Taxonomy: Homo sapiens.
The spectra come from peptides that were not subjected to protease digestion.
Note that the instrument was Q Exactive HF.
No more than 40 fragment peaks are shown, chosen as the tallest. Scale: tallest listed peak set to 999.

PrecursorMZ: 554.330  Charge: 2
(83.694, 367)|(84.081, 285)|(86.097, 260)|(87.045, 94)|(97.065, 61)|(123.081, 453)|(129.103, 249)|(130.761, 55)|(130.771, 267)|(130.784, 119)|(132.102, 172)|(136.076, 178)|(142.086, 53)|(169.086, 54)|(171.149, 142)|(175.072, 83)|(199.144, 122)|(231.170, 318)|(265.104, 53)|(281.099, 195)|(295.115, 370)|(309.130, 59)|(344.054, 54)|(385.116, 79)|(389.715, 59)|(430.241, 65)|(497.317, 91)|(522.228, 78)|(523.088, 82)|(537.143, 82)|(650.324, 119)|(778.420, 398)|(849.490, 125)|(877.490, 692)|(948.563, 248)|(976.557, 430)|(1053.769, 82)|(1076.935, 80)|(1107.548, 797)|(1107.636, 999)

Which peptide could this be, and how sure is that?
1. DSYRKKVVL (prob. 99%)

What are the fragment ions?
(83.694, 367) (?)|(84.081, 285) (Imm-K-NH3)|(86.097, 260) (Imm-L/I)|(87.045, 94) (?)|(97.065, 61) (?)|(123.081, 453) (?)|(129.103, 249) (?)|(130.761, 55) (?)|(130.771, 267) (?)|(130.784, 119) (?)|(132.102, 172) (y1)|(136.076, 178) (Imm-Y)|(142.086, 53) (?)|(169.086, 54) (?)|(171.149, 142) (?)|(175.072, 83) (a2)|(199.144, 122) (?)|(231.170, 318) (y2)|(265.104, 53) (?)|(281.099, 195) (?)|(295.115, 370) (?)|(309.130, 59) (?)|(344.054, 54) (?)|(385.116, 79) (?)|(389.715, 59) (b6++)|(430.241, 65) (b7-H2O++)|(497.317, 91) (?)|(522.228, 78) (b4)|(523.088, 82) (?)|(537.143, 82) (?)|(650.324, 119) (b5)|(778.420, 398) (b6)|(849.490, 125) (a7)|(877.490, 692) (b7)|(948.563, 248) (a8)|(976.557, 430) (b8)|(1053.769, 82) (?)|(1076.935, 80) (?)|(1107.548, 797) (?)|(1107.636, 999) (?)

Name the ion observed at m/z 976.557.
The ion b8 accounts for m/z 976.557: the first 8 residues (DSYRKKVV), charge 1+.

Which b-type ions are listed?
b4, b5, b6, b7 and b8.

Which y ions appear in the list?
y1 and y2.